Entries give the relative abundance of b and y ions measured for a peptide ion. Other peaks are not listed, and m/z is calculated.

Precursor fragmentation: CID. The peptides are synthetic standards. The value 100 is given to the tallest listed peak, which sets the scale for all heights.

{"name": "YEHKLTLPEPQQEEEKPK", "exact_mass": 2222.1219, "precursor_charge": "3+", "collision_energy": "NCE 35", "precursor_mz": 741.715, "mass_to_charge": [244.166, 293.113, 336.179, 372.261, 380.198, 386.703, 430.172, 443.245, 444.227, 501.303, 508.256, 556.783, 558.267, 604.819, 621.304, 630.346, 668.848, 669.830, 671.351, 726.372, 732.878, 759.388, 772.399, 776.896, 797.399, 833.438, 861.920, 885.483, 887.447, 897.486, 926.442, 966.015, 982.536, 990.489, 1015.505, 1030.537, 1039.016, 1111.578, 1112.558, 1208.631, 1241.601, 1336.690, 1338.654], "I": [8.4, 2.4, 2.4, 9.6, 2.4, 3.6, 13.2, 4.8, 3.6, 9.6, 4.8, 96.4, 18.1, 8.4, 7.2, 10.8, 15.7, 100.0, 32.5, 24.1, 97.6, 12.0, 13.2, 34.9, 8.4, 61.4, 3.6, 43.4, 18.1, 47.0, 28.9, 24.1, 4.8, 24.1, 6.0, 7.2, 4.8, 47.0, 55.4, 2.4, 2.4, 4.8, 7.2], "ann": ["y2+", "b2+", "b5++", "y3+", "y6++", "b6++", "b3+", "b7++", "y7++", "y4+", "y8++", "y9++", "b4+", "b10++", "y10++", "y5+", "b11++", "y11++", "b5+", "y12++", "b12++", "y6+", "b6+", "y13++", "b13++", "y14++", "b14++", "b7+", "y7+", "y15++", "b15++", "y16++", "b8+", "b16++", "y8+", "y17++", "b17++", "b9+", "y9+", "b10+", "y10+", "b11+", "y11+"]}

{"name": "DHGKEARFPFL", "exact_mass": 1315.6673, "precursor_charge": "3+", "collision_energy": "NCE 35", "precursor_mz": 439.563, "mass_to_charge": [132.102, 253.093, 279.170, 375.719, 376.223, 397.699, 471.233, 519.759, 523.292, 532.798, 593.294], "I": [4.0, 9.0, 2.0, 6.0, 1.0, 2.0, 4.0, 7.0, 1.0, 9.0, 100.0], "ann": ["y1+", "b2+", "y2+", "y6++", "y3+", "b7++", "b8++", "b9++", "y4+", "y9++", "b10++"]}

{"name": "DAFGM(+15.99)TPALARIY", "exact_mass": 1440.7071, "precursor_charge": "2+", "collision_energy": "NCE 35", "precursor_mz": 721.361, "mass_to_charge": [334.140, 353.716, 391.161, 451.266, 452.766, 522.303, 526.284, 538.197, 554.795, 574.282, 628.329, 630.824, 635.388, 639.244, 663.847, 706.425, 736.297, 803.477, 807.334, 904.525, 920.418, 1051.560, 1108.582, 1255.650], "I": [5.4, 1.1, 8.7, 3.3, 4.3, 63.0, 5.4, 16.3, 9.8, 3.3, 66.3, 5.4, 26.1, 37.0, 10.9, 10.9, 1.1, 100.0, 8.7, 51.1, 29.3, 13.0, 41.3, 3.3], "ann": ["b3+", "y6++", "b4+", "y3+", "y8++", "y4+", "y9++", "b5+", "y10++", "b11++", "y11++", "b12++", "y5+", "b6+", "y12++", "y6+", "b7+", "y7+", "b8+", "y8+", "b9+", "y9+", "y10+", "y11+"]}